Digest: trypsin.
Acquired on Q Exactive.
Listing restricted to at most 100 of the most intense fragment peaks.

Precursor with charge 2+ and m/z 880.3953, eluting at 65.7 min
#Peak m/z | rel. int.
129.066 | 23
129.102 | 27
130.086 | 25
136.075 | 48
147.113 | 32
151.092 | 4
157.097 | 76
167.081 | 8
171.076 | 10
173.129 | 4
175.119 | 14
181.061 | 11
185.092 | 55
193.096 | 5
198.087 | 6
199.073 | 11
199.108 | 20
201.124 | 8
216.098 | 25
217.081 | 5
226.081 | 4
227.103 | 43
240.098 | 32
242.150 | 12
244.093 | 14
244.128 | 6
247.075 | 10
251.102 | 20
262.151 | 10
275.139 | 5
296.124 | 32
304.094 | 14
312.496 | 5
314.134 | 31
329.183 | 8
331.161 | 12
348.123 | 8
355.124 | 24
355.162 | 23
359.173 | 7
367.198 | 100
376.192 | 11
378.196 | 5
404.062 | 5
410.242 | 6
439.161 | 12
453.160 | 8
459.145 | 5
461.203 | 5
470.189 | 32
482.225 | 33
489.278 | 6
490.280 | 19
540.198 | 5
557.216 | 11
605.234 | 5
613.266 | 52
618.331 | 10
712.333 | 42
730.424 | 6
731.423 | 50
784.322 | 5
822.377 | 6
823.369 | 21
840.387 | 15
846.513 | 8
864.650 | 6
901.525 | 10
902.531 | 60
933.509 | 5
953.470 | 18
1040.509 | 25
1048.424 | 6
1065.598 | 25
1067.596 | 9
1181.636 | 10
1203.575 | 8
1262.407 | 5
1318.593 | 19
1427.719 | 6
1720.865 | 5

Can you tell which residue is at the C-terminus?
It is lysine (K).

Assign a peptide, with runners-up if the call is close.
SPEQDYSIQVMDGYK
Match confidence: near certain

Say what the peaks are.
* 147.113 = y1
* 367.198 = y3
* 482.225 = y4
* 613.266 = y5
* 712.333 = y6
* 840.387 = y7
* 953.470 = y8
* 1040.509 = y9
* 1203.575 = y10
* 1318.593 = y11
* 185.092 = b2
* 314.134 = b3
* 557.216 = b5
* 129.102 = y1-18
* 130.086 = y1-17
* 822.377 = y7-18
* 823.369 = y7-17
* 167.081 = b2-18
* 296.124 = b3-18
* 540.198 = b5-17
* 157.097 = a2
* 173.129 = int. SI-28
* 199.108 = int. PE-28
* 201.124 = int. SI
* 216.098 = int. QD-28
* 227.103 = int. PE
* 242.150 = int. IQ
* 244.093 = int. QD
* 247.075 = int. MD
* 251.102 = int. YS
* 304.094 = int. MDG
* 329.183 = int. SIQ
* 355.162 = int. PEQ
* 359.173 = int. QVM
* 470.189 = int. PEQD
* 136.075 = imm(Y)

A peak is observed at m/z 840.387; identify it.
m/z 840.387 is labelled y7, which refers to the last 7 residues (QVMDGYK), charge 1+.

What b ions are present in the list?
b2, b3 and b5.

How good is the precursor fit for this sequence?
The calculated m/z is 880.3958, so the error is -0.6 ppm.